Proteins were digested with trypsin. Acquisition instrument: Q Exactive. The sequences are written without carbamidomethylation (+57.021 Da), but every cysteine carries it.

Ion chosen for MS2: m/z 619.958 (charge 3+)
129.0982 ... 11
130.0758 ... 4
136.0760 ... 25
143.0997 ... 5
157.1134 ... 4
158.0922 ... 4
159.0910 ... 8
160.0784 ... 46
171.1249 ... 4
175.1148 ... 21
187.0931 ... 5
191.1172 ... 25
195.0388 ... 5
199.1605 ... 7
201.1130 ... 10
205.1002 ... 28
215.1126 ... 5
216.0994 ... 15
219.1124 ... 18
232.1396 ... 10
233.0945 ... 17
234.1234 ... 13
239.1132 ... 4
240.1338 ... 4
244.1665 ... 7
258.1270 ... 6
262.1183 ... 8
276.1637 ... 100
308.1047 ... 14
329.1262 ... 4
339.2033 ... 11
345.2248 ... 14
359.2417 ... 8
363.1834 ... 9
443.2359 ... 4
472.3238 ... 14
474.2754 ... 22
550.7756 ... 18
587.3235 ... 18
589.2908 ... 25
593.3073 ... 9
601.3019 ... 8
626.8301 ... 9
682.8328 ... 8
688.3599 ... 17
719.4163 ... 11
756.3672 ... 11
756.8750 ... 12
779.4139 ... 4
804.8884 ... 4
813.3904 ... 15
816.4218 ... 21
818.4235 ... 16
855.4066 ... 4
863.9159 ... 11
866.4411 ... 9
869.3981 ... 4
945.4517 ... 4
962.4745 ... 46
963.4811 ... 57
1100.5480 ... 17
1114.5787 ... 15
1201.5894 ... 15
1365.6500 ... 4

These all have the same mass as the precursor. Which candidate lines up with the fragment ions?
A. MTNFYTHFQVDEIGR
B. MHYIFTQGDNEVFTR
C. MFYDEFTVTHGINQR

A, which is MTNFYTHFQVDEIGR. Ion types: b and y; matched: 16 for A, 2 for B and 2 for C.

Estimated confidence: 0.99
Fragment matches: imm Y (136.0760); y1-NH3 (158.0922); a2 (205.1002); y2-NH3 (215.1126); y2 (232.1396); b2 (233.0945); b3-H2O (329.1262); y3 (345.2248); y4 (474.2754); y9^2+ (550.7756); y5 (589.2908); y10^2+ (601.3019); y11^2+ (682.8328); y6 (688.3599); y12^2+ (756.3672); y12^2+ M+1 (756.8750); y13-NH3^2+ (804.8884); y13^2+ (813.3904); y7 (816.4218); y14-NH3^2+ (855.4066); y14^2+ (863.9159); y8 (963.4811); y9 (1100.5480); y10 (1201.5894)